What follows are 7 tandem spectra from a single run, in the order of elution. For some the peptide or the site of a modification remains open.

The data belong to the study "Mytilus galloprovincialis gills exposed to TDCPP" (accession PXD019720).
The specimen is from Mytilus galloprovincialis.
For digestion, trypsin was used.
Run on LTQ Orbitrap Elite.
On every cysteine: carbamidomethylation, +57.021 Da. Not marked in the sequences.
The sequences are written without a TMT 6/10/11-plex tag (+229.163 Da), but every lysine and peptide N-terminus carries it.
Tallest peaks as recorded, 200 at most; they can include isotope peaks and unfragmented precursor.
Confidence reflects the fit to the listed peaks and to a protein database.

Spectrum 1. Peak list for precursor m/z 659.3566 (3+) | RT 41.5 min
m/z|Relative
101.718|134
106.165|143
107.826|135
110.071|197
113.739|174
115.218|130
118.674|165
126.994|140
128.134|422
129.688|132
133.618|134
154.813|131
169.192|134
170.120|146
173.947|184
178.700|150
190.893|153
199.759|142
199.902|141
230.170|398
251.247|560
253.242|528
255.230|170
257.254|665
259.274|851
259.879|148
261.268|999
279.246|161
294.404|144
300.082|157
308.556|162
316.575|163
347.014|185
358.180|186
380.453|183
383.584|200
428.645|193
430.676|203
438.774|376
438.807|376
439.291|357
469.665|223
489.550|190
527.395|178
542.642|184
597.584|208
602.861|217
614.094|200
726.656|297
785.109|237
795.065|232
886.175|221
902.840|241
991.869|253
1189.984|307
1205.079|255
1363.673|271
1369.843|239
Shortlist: not identified

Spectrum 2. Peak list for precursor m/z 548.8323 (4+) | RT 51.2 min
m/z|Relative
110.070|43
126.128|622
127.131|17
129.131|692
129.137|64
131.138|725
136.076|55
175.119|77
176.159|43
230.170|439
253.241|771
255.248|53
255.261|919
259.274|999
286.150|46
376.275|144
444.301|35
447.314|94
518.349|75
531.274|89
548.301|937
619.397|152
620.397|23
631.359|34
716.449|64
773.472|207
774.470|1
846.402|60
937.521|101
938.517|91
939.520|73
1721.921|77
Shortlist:
1. KSDASKDGPTAAK 0.99
PTMs: only the fixed ones | Molecular formula: C84[13C]16H170N20[15N]4O29 | Residues the ladder does not order: K1-D7
Explained peaks: [(376.275, "y1 +K"), (447.314, "y2 +A"), (518.349, "y3 +A"), (619.397, "y4 +T"), (716.449, "y5 +P"), (773.472, "y6 +G"), (230.170, "whole tag"), (126.128, "reporter ion"), (127.131, "reporter ion"), (129.131, "reporter ion"), (129.137, "reporter ion"), (131.138, "reporter ion"), (620.397, "y4 iso1"), (774.470, "y6 iso1")]

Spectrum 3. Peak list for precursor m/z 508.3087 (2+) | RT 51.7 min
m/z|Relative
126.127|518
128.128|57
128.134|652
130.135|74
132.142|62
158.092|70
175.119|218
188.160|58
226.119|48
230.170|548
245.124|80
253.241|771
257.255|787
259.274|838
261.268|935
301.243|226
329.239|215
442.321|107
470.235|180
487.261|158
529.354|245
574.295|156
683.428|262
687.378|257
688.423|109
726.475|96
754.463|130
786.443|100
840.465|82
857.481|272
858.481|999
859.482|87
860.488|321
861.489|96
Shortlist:
1. VISPGASR 0.95
PTMs: only the fixed ones | Molecular formula: C41[13C]4H79N12[15N]O13 | Residues the ladder does not order: P4-G5
Explained peaks: [(175.119, "y1 +R"), (487.261, "y5"), (574.295, "y6 +S"), (687.378, "y7 +I"), (329.239, "b1 +V"), (442.321, "b2 +I"), (529.354, "b3 +S"), (683.428, "b5 +PG"), (754.463, "b6 +A"), (158.092, "y1-17"), (245.124, "y2-17"), (470.235, "y5-17"), (301.243, "a1"), (726.475, "a6"), (226.119, "internal PGA"), (230.170, "whole tag"), (126.127, "reporter ion"), (128.128, "reporter ion"), (128.134, "reporter ion"), (130.135, "reporter ion")]

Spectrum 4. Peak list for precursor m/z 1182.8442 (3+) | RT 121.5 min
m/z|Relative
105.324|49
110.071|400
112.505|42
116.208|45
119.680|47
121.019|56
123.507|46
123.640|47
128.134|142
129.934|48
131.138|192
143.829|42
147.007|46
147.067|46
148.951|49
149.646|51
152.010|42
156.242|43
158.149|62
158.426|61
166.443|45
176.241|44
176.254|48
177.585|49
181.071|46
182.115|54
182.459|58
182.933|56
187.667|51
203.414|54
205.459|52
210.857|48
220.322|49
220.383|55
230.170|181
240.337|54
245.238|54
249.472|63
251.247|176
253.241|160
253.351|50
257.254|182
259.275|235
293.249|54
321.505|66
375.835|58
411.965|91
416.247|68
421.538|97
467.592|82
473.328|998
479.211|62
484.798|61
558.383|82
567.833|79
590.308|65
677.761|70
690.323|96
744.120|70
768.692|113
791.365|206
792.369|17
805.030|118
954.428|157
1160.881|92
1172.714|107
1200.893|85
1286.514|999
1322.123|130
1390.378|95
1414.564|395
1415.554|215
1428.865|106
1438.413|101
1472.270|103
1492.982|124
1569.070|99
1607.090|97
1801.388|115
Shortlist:
1. WCNTYCGDQHAACSPDLCQCSCIPK 0.90
PTMs: only the fixed ones | Molecular formula: C140[13C]8H226N40[15N]2O47S6 | Residues the ladder does not order: C2-N3, C6-D8, H10-I23, P24-K25
Explained peaks: [(473.328, "y2 +PK"), (416.247, "b1 +W"), (690.323, "b3 +CN"), (791.365, "b4 +T"), (954.428, "b5 +Y"), (1286.514, "b8 +CGD"), (1414.564, "b9 +Q"), (110.071, "imm(H)"), (230.170, "whole tag"), (128.134, "reporter ion"), (131.138, "reporter ion"), (792.369, "b4 iso1")]

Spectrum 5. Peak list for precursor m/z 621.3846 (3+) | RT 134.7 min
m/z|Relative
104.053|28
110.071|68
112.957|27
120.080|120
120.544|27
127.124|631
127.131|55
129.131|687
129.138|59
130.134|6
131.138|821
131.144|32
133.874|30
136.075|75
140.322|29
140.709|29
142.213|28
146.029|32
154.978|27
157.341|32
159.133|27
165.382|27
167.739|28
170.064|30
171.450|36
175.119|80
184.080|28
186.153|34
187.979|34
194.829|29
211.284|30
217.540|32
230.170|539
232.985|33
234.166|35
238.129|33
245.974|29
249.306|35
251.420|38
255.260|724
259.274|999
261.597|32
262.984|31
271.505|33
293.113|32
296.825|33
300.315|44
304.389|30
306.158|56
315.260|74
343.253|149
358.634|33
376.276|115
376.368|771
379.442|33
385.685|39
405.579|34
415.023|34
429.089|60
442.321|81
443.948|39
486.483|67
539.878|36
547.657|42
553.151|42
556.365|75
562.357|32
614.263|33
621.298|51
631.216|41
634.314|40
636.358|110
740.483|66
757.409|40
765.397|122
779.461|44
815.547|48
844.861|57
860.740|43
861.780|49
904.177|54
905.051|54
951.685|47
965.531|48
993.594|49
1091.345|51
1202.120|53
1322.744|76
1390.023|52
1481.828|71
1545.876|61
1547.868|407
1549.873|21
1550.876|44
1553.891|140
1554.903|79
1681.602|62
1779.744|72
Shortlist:
1. LVNAIKEMEK 0.90
PTMs: only the fixed ones | Molecular formula: C75[13C]12H151N16[15N]3O22S | Residues the ladder does not order: A4-I5, M8-E9
Explained peaks: [(376.276, "y1 +K"), (636.358, "y3 +ME"), (765.397, "y4 +E"), (343.253, "b1 +L"), (442.321, "b2 +V"), (556.365, "b3 +N"), (740.483, "b5 +AI"), (315.260, "a1"), (104.053, "imm(M)"), (230.170, "whole tag"), (127.124, "reporter ion"), (127.131, "reporter ion"), (129.131, "reporter ion"), (129.138, "reporter ion"), (130.134, "reporter ion"), (131.138, "reporter ion"), (131.144, "reporter ion")]

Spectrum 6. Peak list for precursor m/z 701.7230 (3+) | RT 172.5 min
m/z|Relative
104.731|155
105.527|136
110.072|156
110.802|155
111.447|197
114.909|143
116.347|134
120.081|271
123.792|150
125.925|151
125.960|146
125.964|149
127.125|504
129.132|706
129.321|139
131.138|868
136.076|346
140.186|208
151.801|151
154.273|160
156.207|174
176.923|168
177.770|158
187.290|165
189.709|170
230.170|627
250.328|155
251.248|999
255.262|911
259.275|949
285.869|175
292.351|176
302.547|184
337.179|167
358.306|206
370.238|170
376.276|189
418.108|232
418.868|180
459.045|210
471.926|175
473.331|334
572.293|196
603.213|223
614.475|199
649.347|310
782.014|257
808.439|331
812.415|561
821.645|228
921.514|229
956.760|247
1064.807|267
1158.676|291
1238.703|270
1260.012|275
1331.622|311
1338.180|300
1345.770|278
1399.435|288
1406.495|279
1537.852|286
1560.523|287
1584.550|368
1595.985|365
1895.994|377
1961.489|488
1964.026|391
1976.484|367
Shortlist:
1. GTGFGYVGITLGDYPK 0.60
Explained peaks: [(376.276, "y1 +K"), (473.331, "y2 +P"), (808.439, "y5 +GDY"), (921.514, "y6 +L"), (649.347, "b5"), (812.415, "b6 +Y"), (120.081, "imm(F)"), (136.076, "imm(Y)"), (230.170, "whole tag"), (127.125, "reporter ion"), (129.132, "reporter ion"), (131.138, "reporter ion")]

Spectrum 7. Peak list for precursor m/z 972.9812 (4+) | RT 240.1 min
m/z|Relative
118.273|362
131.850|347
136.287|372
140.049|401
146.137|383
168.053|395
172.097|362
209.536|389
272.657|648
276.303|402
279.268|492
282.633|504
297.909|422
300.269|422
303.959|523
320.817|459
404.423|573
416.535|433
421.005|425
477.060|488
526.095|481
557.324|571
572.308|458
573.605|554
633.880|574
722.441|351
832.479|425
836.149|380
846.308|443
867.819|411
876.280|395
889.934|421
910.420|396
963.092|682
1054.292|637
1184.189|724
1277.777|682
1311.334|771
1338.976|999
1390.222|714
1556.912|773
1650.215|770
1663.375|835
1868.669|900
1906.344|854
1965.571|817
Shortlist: none found